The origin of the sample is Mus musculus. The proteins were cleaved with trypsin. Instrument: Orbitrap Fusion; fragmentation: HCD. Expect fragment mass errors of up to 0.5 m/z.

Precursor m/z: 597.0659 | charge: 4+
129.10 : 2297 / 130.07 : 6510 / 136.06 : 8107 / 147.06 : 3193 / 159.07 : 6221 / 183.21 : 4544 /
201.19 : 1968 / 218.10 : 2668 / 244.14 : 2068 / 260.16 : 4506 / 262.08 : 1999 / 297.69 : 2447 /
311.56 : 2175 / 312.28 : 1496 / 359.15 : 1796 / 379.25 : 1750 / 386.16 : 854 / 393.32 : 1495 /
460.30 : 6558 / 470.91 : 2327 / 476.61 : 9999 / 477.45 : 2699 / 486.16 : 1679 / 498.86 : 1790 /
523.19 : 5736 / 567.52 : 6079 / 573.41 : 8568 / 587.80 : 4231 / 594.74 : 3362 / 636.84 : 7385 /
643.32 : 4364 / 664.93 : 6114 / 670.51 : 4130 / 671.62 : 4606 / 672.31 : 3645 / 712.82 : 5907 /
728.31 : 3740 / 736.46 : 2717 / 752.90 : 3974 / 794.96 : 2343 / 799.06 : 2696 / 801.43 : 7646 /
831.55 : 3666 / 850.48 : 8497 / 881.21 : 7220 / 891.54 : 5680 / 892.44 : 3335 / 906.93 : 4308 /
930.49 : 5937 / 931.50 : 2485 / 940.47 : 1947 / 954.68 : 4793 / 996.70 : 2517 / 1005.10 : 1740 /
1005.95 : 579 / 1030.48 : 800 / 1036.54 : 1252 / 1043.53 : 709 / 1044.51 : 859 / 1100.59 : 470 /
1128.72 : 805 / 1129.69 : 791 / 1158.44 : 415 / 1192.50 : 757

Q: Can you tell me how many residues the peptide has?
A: The peptide is 21 residues long.

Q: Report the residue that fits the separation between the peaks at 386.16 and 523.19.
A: The residue mass of histidine (H) is 137.06, which matches the gap of 137.03.

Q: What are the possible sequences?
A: DNRHVYEGKDGAIEDIITVLK
How sure: firm

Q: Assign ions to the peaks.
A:
129.10  y1-H2O
136.06  Y immonium
147.06  y1
260.16  y2
262.08  b4 2+
311.56  b5 2+
359.15  y3
386.16  b3
393.32  b6 2+
460.30  y4
486.16  b8 2+ or b13 3+
523.19  b4
567.52  b15 3+
573.41  y5
671.62  b12 2+
728.31  b13 2+
736.46  y14 2+
801.43  y7
850.48  b15 2+
906.93  b16 2+
930.49  y8
931.50  y8 isotope
1005.10  b18-H2O 2+
1043.53  y9

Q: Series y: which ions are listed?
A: y1, y2, y3, y4, y5, y7, y8, y9 and y14.

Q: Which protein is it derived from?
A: Formin-like 2 (Fmnl2, A2AQW2), residues 1038 to 1058.

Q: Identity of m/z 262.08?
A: The identity of the m/z 262.08 peak is b4 2+: the first 4 residues (DNRH), charge 2+.